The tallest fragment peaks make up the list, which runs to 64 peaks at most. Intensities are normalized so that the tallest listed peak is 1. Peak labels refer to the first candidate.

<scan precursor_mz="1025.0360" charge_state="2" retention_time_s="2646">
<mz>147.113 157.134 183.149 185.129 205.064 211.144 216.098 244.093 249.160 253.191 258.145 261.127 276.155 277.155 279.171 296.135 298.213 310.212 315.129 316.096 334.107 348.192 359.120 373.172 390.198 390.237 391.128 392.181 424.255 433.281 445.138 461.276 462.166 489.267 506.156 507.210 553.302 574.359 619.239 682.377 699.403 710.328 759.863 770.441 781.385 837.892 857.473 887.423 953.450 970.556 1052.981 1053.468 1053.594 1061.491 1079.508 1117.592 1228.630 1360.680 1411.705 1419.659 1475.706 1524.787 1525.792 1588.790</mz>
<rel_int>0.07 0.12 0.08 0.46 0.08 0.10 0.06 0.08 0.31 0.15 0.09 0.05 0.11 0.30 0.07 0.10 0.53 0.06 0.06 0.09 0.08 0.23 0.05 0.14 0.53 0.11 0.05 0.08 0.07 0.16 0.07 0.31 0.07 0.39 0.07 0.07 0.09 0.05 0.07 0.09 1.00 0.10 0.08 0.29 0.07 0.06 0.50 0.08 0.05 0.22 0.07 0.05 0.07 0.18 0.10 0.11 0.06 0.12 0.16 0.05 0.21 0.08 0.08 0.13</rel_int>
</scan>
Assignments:
y1 147.11
y2 276.16
y3 390.20
y4 489.27
y6 699.40
y7 770.44
y8 857.47
y9 970.56
y10 1117.59
y12 1360.68
y13 1475.71
y14 1588.79
b2 185.13
b3 298.21
b4 461.28
b5 574.36
b9 1079.51
y2-H2O 258.15
y3-NH3 373.17
y6-NH3 682.38
y10-CH4SO 1053.59
y11-NH3 1228.63
y13-CH4SO 1411.71
y14-CH4SO 1524.79
b9-H2O 1061.49
a2 157.13
a4 433.28
internal PI-CO 183.15
internal PI 211.14
internal DQ-CO 216.10
internal DQ 244.09
internal IY-CO 249.16
internal M[Oxidation]I 261.13
internal IY 277.16
internal PIV 310.21
internal AIY 348.19
internal DDQ 359.12
internal IYL 390.24
internal DQM[Oxidation] 391.13
internal YLD 392.18
internal PIVN 424.26
internal DDQM[Oxidation] 506.16
internal YLDD 507.21
internal PIVNE 553.30
y14-CH4SO iso1 1525.79
Likeliest peptide: IAIYLDDQM[Oxidation]ISAPIVNEK
Chance of being right: 99%
Not ruled out: none close
Mods: oxidation on M9; Calculated mass: 2048.0500 Da; Precursor mass error: +3.6 ppm; Protein's organism: Acetivibrio thermocellus; Order not shown by the fragments: I1-A2, D7-Q8, P13-I14

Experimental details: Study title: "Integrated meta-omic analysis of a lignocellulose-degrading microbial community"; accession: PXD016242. The sample: organism: SEM1b microbial consortium (Ruminiclostridium thermocellum, Coprothermobacter proteolyticus, Methanothermobacter thermautotrophicus and others); material: cells from culture; medium: spruce cellulose medium; time: 38 h. Proteolysis was carried out with trypsin. The peptide ions were fragmented by HCD; the mass spectrometer was Q Exactive.